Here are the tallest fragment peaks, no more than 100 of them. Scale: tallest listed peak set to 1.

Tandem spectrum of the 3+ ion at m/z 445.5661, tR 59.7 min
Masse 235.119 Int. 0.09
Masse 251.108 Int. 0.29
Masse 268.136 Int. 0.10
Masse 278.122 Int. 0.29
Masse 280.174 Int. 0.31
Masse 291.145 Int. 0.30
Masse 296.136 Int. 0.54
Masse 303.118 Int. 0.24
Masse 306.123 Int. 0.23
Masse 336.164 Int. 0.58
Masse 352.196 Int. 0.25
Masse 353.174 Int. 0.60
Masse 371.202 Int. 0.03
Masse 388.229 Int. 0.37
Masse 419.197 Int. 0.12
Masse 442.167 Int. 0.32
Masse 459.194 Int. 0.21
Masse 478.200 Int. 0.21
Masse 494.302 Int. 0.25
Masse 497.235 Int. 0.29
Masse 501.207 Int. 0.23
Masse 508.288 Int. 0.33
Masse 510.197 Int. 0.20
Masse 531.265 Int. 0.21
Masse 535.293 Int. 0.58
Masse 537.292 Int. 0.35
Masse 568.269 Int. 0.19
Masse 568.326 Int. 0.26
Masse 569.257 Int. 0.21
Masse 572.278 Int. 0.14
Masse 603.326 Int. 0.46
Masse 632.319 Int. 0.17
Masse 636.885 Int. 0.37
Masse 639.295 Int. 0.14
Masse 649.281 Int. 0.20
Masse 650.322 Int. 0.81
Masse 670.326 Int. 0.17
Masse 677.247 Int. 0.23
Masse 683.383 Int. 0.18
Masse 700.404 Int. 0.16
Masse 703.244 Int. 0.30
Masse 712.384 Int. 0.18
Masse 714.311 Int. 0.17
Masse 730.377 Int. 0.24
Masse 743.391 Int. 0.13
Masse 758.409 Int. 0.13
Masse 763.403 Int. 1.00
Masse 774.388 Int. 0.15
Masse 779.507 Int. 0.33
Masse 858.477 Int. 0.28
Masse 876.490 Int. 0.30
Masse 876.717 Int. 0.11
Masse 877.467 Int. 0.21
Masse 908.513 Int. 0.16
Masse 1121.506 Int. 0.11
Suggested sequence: YTGHLIDFNVR
Match probability: 0.99
Elemental formula: C61H91N17O17 | Monoisotopic mass: 1333.6779 Da | Precursor error: -1.1 ppm | Intensity explained: 31% | Bonds covered: 5 of 10 | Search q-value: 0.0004 | Protein's organism: Escherichia coli
Ion assignments:
| m/z | ion |
|---|---|
| 278.122 | internal TGH-H2O |
| 296.136 | internal TGH |
| 371.202 | y3-NH3 |
| 388.229 | y3 |
| 459.194 | b4 |
| 535.293 | y4 |
| 572.278 | b5 |
| 632.319 | y5-H2O |
| 650.322 | y5 |
| 763.403 | y6 |
| 858.477 | y7-H2O |
| 876.490 | y7 |

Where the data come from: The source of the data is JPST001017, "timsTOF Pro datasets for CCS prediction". In terms of species, the sample is from Escherichia coli. Tryptic digest of E. coli proteins, SCX StageTip fractionation, LC-MS/MS on timsTOF Pro with trapped ion mobility. Sample details: run type: fraction series; extract: tryptic digest, SCX StageTip fractionation; fraction: SCX fraction 1. enzyme=trypsin. MS used: timsTOF Pro.